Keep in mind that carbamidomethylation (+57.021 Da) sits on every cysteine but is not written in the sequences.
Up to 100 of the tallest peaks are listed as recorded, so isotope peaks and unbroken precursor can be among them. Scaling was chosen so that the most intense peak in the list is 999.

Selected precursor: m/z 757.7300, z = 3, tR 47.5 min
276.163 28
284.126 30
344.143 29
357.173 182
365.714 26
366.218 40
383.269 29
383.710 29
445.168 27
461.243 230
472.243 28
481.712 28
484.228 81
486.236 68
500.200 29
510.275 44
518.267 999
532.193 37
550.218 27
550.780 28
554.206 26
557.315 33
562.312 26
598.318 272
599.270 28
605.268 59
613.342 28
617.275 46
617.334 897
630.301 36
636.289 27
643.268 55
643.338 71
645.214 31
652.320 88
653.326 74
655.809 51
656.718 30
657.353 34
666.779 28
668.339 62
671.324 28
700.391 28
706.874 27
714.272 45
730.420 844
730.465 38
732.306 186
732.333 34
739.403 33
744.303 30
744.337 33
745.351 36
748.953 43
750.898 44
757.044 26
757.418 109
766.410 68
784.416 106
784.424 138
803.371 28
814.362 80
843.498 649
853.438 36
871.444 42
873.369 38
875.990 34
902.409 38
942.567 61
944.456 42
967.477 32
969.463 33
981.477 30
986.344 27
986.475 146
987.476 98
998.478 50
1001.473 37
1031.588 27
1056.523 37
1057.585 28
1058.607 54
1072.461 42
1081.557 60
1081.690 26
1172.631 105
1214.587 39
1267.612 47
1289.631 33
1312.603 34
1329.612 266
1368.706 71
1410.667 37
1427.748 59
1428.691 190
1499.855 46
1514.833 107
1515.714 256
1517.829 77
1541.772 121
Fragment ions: 276.163 y2 +TR; 461.243 y4 +GQ; 518.267 y5 +G; 617.334 y6 +V; 730.420 y7 +L; 365.714 y7^2; 843.498 y8 +I; 942.567 y9 +V; 1057.585 y10 +D; 1172.631 y11 +D; 357.173 b3 +LQD; 598.318 b6 +AGL; 784.416 b8 +SV; 871.444 b9 +S; 986.475 b10 +D; 1214.587 b12 +ID; 1329.612 b13 +D; 1428.691 b14 +V; 1541.772 b15 +I; 766.410 b8-H2O; 853.438 b9-H2O; 969.463 b10-NH3; 1081.557 b11-H2O; 1312.603 b13-NH3; 1410.667 b14-H2O; 344.143 internal DID; 987.476 b10 isotope
Peptide call: LQDAGLSVSDIDDVILVGGQTR
Reliability: 99%
PTMs: none
Elemental formula: C96H163N27O36
Explained intensity: 61%
Bonds covered: 14 of 21
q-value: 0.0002
Source protein: Chaperone protein DnaK (dnaK, P0A6Z0)
Protein positions: 324-345
Protein's organism: Escherichia coli
Order taken from the database: L1-D3, A4-L6, S7-V8, G19-Q20, T21-R22

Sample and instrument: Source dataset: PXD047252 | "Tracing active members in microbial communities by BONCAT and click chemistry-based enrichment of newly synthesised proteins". The study covers Saccharomyces cerevisiae and Escherichia coli str. K-12 substr. W3110. Conditions of this sample: extract: newly synthesised protein eluate (amino acid-blocked streptavidin beads). The protease used was trypsin. Data acquired on Bruker Daltonics timsTOF series.